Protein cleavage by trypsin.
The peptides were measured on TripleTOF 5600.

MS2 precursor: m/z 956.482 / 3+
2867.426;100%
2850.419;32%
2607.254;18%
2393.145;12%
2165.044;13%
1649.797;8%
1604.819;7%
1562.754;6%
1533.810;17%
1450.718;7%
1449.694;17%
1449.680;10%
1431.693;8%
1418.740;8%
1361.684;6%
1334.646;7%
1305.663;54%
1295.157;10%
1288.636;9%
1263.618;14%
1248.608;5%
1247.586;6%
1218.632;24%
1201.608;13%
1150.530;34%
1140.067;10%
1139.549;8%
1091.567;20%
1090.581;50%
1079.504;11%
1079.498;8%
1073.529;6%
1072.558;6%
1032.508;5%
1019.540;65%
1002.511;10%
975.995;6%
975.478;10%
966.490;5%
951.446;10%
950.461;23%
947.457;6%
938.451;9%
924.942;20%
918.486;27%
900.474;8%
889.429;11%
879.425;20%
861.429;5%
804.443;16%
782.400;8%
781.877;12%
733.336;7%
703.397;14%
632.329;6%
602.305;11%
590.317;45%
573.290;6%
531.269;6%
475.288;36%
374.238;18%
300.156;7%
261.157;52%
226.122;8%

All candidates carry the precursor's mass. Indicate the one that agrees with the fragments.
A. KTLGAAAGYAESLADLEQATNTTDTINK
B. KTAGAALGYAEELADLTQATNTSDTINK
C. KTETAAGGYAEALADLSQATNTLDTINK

C (KTETAAGGYAEALADLSQATNTLDTINK). Count the b and y ions that match: 8 for A, 8 for B and 34 for C.

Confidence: very high
Assignments: y2 261.157 | internal LAD 300.156 | y3 374.238 | y4 475.288 | b5 531.269 | y5-NH3 573.290 | y5 590.317 | b6 602.305 | y6 703.397 | b16^2 781.877 | y7 804.443 | b9 879.425 | b18^2 889.429 | y8-H2O 900.474 | y8 918.486 | b19^2 924.942 | b10 950.461 | b20-H2O^2 966.490 | b20^2 975.478 | y9-NH3 1002.511 | y9 1019.540 | b21^2 1032.508 | y10-H2O 1072.558 | y10-NH3 1073.529 | b11 1079.498 | y10 1090.581 | b23^2 1139.549 | b12 1150.530 | y11-NH3 1201.608 | y11 1218.632 | b25^2 1247.586 | b13 1263.618 | y12-NH3 1288.636 | b26-H2O^2 1295.157 | y12 1305.663 | b14 1334.646 | y13 1418.740 | b15-H2O 1431.693 | b15 1449.680 | b16 1562.754 | y15 1604.819 | b17 1649.797 | b22 2165.044 | b24 2393.145 | b26 2607.254 | prec 2867.426